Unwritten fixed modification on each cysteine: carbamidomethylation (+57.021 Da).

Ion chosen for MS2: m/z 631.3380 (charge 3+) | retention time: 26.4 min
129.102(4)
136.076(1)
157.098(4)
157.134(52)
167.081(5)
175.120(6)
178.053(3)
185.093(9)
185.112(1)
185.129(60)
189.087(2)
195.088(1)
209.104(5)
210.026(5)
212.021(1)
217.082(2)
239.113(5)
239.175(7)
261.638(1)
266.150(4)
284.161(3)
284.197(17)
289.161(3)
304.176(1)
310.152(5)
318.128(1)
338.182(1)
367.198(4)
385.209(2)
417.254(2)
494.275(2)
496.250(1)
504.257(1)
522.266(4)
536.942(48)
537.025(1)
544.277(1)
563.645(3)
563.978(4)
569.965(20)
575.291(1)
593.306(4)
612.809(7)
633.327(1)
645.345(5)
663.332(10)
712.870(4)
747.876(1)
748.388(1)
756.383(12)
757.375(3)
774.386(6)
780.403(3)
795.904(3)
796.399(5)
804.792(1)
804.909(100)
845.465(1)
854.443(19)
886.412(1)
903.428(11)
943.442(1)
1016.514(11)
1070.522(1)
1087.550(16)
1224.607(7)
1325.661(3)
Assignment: AIVPSVTHAIEENNKNR - 99%
Share of listed intensity explained: 88% | Order taken from the database: A1-I2
Identified fragments:
ion	m/z
internal-PS-CO	157.098
a2	157.134
internal-PS-H2O	167.081
y1	175.120
internal-PS	185.093
b2	185.129
internal-HA	209.104
internal-TH	239.113
internal-VPS-H2O	266.150
internal-VPS	284.161
b3	284.197
y2	289.161
internal-THA	310.152
internal-VTH	338.182
internal-PSVT	385.209
y3	417.254
internal-PSVTH	522.266
y14^3+	536.942
y9^2+	544.277
y15^3+	569.965
internal-PSVTHA	593.306
y10^2+	612.809
y5	645.345
y11^2+	663.332
y12^2+	712.870
y13-NH3^2+	747.876
y13^2+	756.383
y6	774.386
y14-H2O^2+	795.904
y14-NH3^2+	796.399
y14^2+	804.909
y15^2+	854.443
y7	903.428
y8	1016.514
y9-NH3	1070.522
y9	1087.550
y10	1224.607
y11	1325.661

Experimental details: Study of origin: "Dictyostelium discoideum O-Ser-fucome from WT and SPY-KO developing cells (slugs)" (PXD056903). organism=Dictyostelium discoideum. O-fucosylated proteins of Dictyostelium discoideum slugs were captured by immunoprecipitation with anti-O-Ser-fucose antibodies. Wild-type AX3 was compared with a spy knockout lacking the O-fucosyltransferase, using three biological replicates with three technical replicates each. Conditions of this sample: strain: AX3; genotype: wild type; treatment: immunoprecipitation with anti-O-Ser-fucose antibody; extract: anti-FOS immunoprecipitate. Protease for the digest: trypsin. Mass spectrometer: Q Exactive Plus. Fragmentation method: HCD.